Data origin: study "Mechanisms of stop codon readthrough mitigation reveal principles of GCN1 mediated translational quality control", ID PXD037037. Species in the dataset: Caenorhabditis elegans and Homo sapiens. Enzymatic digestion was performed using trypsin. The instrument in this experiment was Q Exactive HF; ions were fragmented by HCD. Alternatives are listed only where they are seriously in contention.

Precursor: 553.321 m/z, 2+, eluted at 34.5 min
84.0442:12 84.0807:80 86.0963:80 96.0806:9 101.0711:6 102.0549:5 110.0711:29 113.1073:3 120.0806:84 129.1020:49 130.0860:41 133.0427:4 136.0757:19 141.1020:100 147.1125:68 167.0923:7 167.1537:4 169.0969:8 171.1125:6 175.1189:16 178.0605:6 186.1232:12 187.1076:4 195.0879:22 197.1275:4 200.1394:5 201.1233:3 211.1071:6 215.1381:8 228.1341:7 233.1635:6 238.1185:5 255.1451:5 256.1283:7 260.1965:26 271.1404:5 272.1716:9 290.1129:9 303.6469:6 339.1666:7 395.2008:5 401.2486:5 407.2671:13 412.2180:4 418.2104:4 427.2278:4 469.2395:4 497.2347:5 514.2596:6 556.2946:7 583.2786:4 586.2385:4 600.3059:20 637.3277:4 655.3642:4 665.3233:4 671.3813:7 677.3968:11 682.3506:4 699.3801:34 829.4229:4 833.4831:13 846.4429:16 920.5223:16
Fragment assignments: 147.1125 is y(1), 260.1965 is y(2), 407.2671 is y(3), 677.3968 is y(6), 833.4831 is y(8), 920.5223 is y(9), 600.3059 is b(6), 699.3801 is b(7), 846.4429 is b(8), 129.1020 is y(1)-H2O, 130.0860 is y(1)-NH3, 255.1451 is b(2)-H2O, 256.1283 is b(2)-NH3, 412.2180 is b(4)-NH3, 469.2395 is b(5)-NH3, 583.2786 is b(6)-NH3, 682.3506 is b(7)-NH3, 829.4229 is b(8)-NH3, 671.3813 is a(7), 271.1404 is internal VGN, 418.2104 is internal GNVF, 84.0807 is immonium K-NH3, 86.0963 is immonium L/I, 120.0806 is immonium F
Suggested sequence: K(+57.02)SGVGNVFIK (strong, 85%); else something else (very weak, 15%)
Mods: carbamidomethylation on K1 | Calculated monoisotopic mass: 1104.6291 Da | Cleavages seen: 7 of 9 | Residues the ladder does not order: G3-V4, G5-N6